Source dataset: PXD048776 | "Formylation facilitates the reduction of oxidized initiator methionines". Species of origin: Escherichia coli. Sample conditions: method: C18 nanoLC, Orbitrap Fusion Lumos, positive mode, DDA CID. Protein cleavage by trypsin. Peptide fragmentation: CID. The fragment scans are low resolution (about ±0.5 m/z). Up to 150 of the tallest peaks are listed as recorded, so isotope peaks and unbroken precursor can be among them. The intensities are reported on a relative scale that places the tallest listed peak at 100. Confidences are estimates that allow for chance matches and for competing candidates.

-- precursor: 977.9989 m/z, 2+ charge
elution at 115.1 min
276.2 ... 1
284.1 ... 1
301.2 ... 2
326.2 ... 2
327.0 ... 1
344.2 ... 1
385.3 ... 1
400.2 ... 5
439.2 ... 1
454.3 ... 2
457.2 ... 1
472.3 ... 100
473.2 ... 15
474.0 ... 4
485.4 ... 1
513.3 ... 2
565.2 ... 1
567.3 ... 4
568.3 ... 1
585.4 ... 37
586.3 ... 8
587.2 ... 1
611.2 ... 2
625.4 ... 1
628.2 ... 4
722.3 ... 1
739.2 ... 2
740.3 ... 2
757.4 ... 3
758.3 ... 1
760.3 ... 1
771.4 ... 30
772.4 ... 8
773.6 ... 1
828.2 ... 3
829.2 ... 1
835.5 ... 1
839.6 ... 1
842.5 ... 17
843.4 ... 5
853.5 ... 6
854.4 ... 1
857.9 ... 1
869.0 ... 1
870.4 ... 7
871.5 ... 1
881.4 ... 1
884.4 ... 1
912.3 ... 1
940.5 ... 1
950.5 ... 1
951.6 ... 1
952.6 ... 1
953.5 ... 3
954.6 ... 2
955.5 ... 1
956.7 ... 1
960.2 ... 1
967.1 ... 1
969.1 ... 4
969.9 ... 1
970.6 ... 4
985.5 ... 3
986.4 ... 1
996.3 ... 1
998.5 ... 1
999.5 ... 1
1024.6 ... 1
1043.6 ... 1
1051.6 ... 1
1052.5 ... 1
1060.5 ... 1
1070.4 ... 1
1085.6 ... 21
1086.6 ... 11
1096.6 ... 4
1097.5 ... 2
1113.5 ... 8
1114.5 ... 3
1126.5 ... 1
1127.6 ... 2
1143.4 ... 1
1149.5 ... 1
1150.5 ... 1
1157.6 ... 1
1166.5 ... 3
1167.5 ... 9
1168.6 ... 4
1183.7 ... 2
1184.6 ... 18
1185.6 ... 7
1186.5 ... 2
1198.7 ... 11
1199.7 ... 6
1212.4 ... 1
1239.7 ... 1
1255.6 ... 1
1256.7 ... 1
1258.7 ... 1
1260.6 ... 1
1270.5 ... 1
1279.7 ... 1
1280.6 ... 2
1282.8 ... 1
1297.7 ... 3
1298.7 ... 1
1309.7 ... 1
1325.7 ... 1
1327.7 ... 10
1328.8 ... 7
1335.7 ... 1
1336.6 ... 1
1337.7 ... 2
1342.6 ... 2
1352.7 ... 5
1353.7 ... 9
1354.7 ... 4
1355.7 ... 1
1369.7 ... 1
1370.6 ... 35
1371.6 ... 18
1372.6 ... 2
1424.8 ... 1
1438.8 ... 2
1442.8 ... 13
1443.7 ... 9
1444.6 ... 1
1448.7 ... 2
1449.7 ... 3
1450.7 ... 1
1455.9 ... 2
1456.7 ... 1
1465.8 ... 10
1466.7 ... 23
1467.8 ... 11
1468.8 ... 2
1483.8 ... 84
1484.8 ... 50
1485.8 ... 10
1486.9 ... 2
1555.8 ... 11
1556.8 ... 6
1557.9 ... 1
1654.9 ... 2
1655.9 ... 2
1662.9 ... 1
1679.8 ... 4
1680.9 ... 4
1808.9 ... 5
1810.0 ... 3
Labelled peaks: 301.2 is b2; 400.2 is b3; 472.3 is y4; 473.2 is y4 isotope; 513.3 is b4; 567.3 is y5-H2O; 585.4 is y5; 586.3 is y5 isotope; 628.2 is b5; 740.3 is b6-NH3; 757.4 is b6; 758.3 is b6 isotope; 771.4 is y6; 772.4 is y6 isotope; 842.5 is y7; 843.4 is y7 isotope; 853.5 is b7-NH3; 854.4 is b7-NH3 isotope; 870.4 is b7; 871.5 is b7 isotope; 953.5 is y8-NH3; 954.6 is y8-NH3 isotope; 969.1 is prec-H2O²⁺; 970.6 is y8; 985.5 is b8; 986.4 is b8 isotope; 1085.6 is y9; 1086.6 is y9 isotope; 1096.6 is b9-NH3; 1097.5 is b9-NH3 isotope; 1113.5 is b9; 1114.5 is b9 isotope; 1166.5 is b10-H2O; 1167.5 is b10-NH3; 1168.6 is b10-NH3 isotope; 1184.6 is b10; 1185.6 is b10 isotope; 1198.7 is y10; 1199.7 is y10 isotope; 1327.7 is y11; 1328.8 is y11 isotope; 1352.7 is b11-H2O; 1353.7 is b11-NH3; 1354.7 is b11-NH3 isotope; 1370.6 is b11; 1371.6 is b11 isotope; 1442.8 is y12; 1443.7 is y12 isotope; 1465.8 is b12-H2O; 1466.7 is b12-NH3; 1467.8 is b12-NH3 isotope; 1483.8 is b12; 1484.8 is b12 isotope; 1555.8 is y13; 1556.8 is y13 isotope; 1654.9 is y14; 1655.9 is y14 isotope; 1679.8 is b14; 1680.9 is b14 isotope; 1808.9 is b15; 1810.0 is b15 isotope
Possible sequences:
1. WNVLDELDQAWLPVEK: 99%
Monoisotopic mass: 1953.9836 Da | Error: -0.2 ppm | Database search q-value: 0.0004 | Taxon: Escherichia coli | Neutral mass: 1953.983 Da | Peptide ends: one end was not made by the enzyme | Residues the ladder does not order: W1-N2, P13-V14